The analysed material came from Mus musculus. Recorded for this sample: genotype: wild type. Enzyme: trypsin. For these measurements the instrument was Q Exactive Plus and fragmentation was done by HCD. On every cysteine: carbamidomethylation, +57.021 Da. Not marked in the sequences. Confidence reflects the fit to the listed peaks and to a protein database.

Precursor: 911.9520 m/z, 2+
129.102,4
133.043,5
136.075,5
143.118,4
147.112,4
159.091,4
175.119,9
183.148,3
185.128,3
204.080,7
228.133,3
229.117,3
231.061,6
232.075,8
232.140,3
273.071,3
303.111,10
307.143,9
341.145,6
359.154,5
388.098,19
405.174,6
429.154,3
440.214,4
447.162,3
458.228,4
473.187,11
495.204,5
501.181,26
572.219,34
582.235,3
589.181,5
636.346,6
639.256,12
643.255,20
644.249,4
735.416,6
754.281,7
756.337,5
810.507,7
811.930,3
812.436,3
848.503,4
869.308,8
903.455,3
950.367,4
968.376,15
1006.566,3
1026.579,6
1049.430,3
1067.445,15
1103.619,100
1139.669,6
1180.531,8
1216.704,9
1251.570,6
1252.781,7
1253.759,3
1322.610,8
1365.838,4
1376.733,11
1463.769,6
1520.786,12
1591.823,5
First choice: CAAGSCIPSAIVSFAVGR, probability 0.99
Modified residues: only the fixed ones
Elemental formula: C77H127N23O24S2
Calculated monoisotopic mass: 1821.8866 Da
Share of listed intensity explained: 40%
Taxon: Mus musculus
Marked peaks:
1103.619	y11
1520.786	y15
1376.733	y13
303.111	b3
1216.704	y12
175.119	y1
232.075	b2
204.080	a2
636.346	y6
1463.769	y14
735.416	y7
1591.823	y16
589.181	b6-H2O
133.043	a1
848.503	y8
429.154	b5-H2O
232.140	y2
447.162	b5
1006.566	y10
228.133	int. AVG